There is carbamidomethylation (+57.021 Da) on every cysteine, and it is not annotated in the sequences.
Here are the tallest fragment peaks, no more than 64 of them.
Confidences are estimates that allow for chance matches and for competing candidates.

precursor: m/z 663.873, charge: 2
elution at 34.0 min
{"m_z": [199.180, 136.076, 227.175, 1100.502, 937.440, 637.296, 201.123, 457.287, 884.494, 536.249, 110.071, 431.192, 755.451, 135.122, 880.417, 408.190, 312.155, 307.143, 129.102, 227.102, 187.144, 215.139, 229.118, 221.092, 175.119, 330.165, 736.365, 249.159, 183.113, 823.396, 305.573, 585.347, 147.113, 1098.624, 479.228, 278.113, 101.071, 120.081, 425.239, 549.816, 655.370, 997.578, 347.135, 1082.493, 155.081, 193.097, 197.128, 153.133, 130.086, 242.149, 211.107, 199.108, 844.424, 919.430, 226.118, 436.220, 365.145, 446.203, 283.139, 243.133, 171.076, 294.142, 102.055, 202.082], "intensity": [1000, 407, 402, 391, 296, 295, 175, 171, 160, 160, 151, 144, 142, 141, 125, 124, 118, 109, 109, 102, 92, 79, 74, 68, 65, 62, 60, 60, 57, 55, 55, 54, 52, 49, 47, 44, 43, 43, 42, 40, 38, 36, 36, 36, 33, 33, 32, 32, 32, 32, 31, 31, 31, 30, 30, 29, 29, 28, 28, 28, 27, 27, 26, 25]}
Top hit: EVTIEGLQPGRK
Conf.: very high
Other candidates: none
Modifications: none
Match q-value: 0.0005
Measured neutral mass: 1325.731 Da
Residues whose order the peaks leave open: E1-V2, G6-L7, P9-R11
Labelled peaks:
* 101.071 = immonium Q
* 102.055 = a1
* 129.102 = y1-H2O
* 130.086 = y1-NH3
* 147.113 = y1
* 201.123 = a2
* 211.107 = b2-H2O
* 229.118 = b2
* 312.155 = b3-H2O
* 330.165 = b3
* 425.239 = b4-H2O
* 457.287 = y4
* 549.816 = y10++
* 585.347 = y5
* 755.451 = y7
* 884.494 = y8
* 997.578 = y9
* 1098.624 = y10
Probably co-isolated: IIYGGSVTGATCK (2+, m/z 663.84): b2 227.175, y2 307.143, y3 408.190, y4 479.228, y5 536.249, y6 637.296, y7 736.365, y8 823.396, y9 880.417, y10 937.440, y11 1100.502

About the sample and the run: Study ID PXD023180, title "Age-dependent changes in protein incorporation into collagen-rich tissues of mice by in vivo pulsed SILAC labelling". Species: Mus musculus. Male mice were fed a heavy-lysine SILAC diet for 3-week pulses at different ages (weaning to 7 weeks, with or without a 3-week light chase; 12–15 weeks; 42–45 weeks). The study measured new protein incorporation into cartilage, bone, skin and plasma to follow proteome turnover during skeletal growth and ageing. Conditions of this sample: treatment: pulsed SILAC heavy lysine diet. The peptides result from digestion with trypsin. Fragmentation type: HCD.